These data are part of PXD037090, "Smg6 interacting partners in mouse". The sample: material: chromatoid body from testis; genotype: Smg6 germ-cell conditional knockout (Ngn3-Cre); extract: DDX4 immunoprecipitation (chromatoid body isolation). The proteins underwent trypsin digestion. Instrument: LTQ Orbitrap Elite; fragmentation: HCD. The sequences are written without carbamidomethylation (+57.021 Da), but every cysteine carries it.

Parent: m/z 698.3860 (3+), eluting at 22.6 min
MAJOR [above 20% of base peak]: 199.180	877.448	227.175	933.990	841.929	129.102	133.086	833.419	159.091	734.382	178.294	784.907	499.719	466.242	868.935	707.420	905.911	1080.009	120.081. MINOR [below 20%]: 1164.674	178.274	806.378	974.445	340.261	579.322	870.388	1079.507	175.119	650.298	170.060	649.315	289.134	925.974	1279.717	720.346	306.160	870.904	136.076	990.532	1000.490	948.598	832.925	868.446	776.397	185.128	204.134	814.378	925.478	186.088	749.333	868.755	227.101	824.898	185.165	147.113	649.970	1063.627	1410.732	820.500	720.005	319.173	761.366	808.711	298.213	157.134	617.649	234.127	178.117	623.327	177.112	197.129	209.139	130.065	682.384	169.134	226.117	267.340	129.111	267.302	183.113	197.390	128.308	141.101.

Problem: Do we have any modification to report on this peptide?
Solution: Nope.

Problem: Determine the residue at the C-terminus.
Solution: Arginine, i.e. R.

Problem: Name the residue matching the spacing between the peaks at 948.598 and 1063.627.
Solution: It works out to 115.029, which fits aspartate (D) (residue mass 115.027).

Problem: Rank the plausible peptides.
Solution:
1) ILIANTGMDTDKIKIFGSR, probability 99%

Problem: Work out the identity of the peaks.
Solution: {"120.08": "imm. F", "157.13": "IA-28 internal", "175.12": "y1", "185.13": "IA internal", "186.09": "AN internal", "199.18": "a2", "227.18": "b2", "298.21": "LIA internal", "319.17": "y3", "340.26": "b3", "466.24": "y4", "579.32": "y5", "707.42": "y6", "734.38": "y13^2", "776.40": "y14-17^2", "784.91": "y14^2", "820.50": "y7", "832.93": "y15-18^2", "833.42": "y15-17^2", "841.93": "y15^2", "868.45": "y16-18^2", "868.94": "y16-17^2", "877.45": "y16^2", "925.48": "y17-17^2", "925.97": "y17-17^2 13C", "933.99": "y17^2", "948.60": "y8", "990.53": "y18^2", "1063.63": "y9", "1164.67": "y10", "1410.73": "y12"}

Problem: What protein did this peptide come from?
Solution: T-complex protein 1 subunit beta (Cct2, P80314), residues 237 to 255.

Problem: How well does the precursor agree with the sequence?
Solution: Using the theoretical m/z of 698.3856, one obtains an error of +0.5 ppm.

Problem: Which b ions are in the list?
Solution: b2 and b3.